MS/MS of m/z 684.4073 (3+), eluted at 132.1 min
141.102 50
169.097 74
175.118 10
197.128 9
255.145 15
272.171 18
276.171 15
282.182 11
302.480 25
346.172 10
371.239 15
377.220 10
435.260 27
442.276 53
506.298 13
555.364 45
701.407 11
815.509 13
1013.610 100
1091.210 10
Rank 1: (pyro)-QLLPALGSFKPTFLLAVPR
Confidence: 99%
Modifications: cyclisation to pyroglutamate on the N-terminus
Elemental formula: C100H159N23O23
Mass error: +1.0 ppm
Bond coverage: 9 of 18
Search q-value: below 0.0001
Peak labels: y1 175.118; y2 272.171; y3 371.239; y4 442.276; y5 555.364; y7 815.509; y9 1013.610; b4 435.260; b5 506.298; y2-NH3 255.145; a2 197.128; internal PA-CO 141.102; internal PA 169.097; internal FK 276.171; internal LPA 282.182

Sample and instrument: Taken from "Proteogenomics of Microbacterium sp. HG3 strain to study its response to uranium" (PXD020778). Organism: Microbacterium sp. Conditions of this sample: strain: HG3. Proteins were subjected to digestion with trypsin. Instrument for these spectra: Q Exactive HF.